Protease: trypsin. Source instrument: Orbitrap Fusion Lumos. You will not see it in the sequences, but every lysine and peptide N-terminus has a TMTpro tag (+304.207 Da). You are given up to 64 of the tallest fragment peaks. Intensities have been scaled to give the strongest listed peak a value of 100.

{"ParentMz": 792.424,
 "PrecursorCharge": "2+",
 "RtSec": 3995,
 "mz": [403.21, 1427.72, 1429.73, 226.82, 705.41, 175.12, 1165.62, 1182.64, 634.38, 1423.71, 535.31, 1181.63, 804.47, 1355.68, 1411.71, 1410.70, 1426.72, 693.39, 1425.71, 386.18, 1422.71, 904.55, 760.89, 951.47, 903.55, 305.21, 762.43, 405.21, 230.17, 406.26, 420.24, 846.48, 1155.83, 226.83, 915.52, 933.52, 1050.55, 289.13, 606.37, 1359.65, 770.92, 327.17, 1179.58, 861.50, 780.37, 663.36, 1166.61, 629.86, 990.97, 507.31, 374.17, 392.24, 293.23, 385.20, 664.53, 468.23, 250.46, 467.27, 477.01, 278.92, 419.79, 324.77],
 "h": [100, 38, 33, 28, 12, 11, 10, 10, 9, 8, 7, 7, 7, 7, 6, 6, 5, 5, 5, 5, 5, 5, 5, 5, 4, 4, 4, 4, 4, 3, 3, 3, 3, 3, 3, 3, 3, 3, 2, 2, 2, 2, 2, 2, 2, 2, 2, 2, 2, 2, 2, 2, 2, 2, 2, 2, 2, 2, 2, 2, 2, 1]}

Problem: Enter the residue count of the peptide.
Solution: The peptide is 11 residues long.

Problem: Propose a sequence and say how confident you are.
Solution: TEVAVVYDPMR
Conf.: very strong, 99%

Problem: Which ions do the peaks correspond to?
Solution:
y1 175.12
y2-NH3 289.13
whole tag 305.21
y3-H2O 385.20
y3-NH3 386.18
y3 403.21
b1 406.26
a2 507.31
b2 535.31
a3 606.37
b3 634.38
b4 705.41
y6 780.37
b5 804.47
b6 903.55
b8 1181.63
b8 isotope 1182.64

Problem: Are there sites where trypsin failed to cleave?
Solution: None were missed.

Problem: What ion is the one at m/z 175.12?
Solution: m/z 175.12 is assigned as y1, that is, the last residue (R), charge 1+.